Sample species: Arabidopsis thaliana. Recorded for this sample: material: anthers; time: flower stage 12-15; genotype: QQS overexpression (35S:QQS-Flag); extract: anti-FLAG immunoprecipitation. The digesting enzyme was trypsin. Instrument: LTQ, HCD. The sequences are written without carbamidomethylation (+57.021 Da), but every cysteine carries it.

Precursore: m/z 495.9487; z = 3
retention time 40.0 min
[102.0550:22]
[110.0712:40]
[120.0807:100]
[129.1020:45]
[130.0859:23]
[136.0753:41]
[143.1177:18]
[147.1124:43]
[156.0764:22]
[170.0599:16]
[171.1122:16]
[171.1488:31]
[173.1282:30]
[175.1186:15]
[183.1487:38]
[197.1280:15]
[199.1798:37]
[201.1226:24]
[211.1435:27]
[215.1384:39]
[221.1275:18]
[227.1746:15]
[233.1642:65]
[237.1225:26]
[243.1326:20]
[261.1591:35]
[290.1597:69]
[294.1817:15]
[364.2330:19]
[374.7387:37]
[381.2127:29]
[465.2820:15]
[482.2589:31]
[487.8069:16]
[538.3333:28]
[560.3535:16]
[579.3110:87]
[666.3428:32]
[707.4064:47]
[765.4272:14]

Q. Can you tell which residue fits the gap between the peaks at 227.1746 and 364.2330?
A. The gap equals 137.0584 and corresponds to histidine (H), which has a residue mass of 137.0589.

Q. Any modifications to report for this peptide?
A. The answer is no.

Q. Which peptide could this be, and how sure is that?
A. LIHTLELSPTSFK
Est. probability: 99%

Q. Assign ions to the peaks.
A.
m/z 102.06: immonium E
m/z 110.07: immonium H
m/z 120.08: immonium F
m/z 129.10: y1-H2O
m/z 130.09: y1-NH3
m/z 147.11: y1
m/z 173.13: LS-CO internal
m/z 197.13: TL-H2O internal
m/z 199.18: a2
m/z 201.12: LS internal
m/z 215.14: TL internal
m/z 227.17: b2
m/z 243.13: LE internal
m/z 290.16: y5++
m/z 294.18: y2
m/z 364.23: b3
m/z 381.21: y3
m/z 465.28: b4
m/z 482.26: y4
m/z 560.35: b5-H2O
m/z 579.31: y5
m/z 666.34: y6
m/z 707.41: b6